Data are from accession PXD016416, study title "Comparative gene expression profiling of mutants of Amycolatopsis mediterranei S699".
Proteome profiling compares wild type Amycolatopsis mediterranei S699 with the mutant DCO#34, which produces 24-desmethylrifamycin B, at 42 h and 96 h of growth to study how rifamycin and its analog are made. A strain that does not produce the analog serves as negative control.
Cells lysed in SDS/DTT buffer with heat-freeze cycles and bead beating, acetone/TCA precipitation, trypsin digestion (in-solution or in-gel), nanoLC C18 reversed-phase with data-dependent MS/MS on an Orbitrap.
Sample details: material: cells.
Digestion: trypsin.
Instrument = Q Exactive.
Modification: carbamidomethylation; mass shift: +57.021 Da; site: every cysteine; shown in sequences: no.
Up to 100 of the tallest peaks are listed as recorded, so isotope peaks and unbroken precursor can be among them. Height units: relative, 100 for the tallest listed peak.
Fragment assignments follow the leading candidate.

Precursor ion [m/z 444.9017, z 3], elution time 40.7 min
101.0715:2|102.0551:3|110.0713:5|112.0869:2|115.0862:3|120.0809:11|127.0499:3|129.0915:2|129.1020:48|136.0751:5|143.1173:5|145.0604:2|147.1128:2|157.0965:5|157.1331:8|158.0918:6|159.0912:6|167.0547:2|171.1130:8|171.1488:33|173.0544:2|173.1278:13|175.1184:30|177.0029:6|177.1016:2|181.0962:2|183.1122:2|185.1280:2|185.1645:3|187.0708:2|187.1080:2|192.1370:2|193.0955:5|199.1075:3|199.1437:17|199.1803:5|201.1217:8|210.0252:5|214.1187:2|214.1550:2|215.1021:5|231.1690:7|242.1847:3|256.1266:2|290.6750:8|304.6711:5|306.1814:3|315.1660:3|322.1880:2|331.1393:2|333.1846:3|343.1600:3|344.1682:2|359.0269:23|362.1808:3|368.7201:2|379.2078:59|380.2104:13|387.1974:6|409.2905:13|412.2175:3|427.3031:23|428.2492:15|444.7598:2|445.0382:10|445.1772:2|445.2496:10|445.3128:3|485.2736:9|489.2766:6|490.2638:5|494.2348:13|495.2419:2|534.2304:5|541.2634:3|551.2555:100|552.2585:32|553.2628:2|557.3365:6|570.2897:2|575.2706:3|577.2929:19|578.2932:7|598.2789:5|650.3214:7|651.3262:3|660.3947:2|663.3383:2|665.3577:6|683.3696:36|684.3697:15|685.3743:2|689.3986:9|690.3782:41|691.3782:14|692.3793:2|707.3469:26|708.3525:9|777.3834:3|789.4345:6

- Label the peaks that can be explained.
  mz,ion
175.12,y1 +R
322.19,y2 +F
379.21,y3 +G
494.23,y4 +D
551.26,y5 +G
650.32,y6 +V
707.35,y7 +G
242.18,b2 +LK
428.25,b4 +AD
683.37,b7 +PTG
158.09,y1-NH3
362.18,y3-NH3
534.23,y5-NH3
304.67,b6-H2O++
665.36,b7-H2O
333.18,b7-H2O++
129.10,internal-GV-CO
145.06,internal-GD-CO
157.10,internal-GV
171.11,internal-PT-CO
173.05,internal-GD
181.10,internal-PT-H2O
187.07,internal-AD
199.11,internal-PT
214.12,internal-GVG
256.13,internal-PTG
315.17,internal-KAD
412.22,internal-KADP
112.09,R-NH3 immonium
120.08,F immonium
380.21,y3 13C
495.24,y4 13C
552.26,y5 13C
553.26,y5 13C2
651.33,y6 13C
684.37,b7 13C
685.37,b7 13C2
708.35,y7 13C

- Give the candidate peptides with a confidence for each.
  * LKADPTGVGDGFR (98%)

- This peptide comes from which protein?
  Adenosine kinase (RAM_11155, A0A9R0U7K0), residues 244 to 256.

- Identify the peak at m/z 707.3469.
  The signal at m/z 707.3469 corresponds to y7, namely the last 7 residues (GVGDGFR), charge 1+.

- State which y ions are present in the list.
  y1, y2, y3, y4, y5, y6 and y7.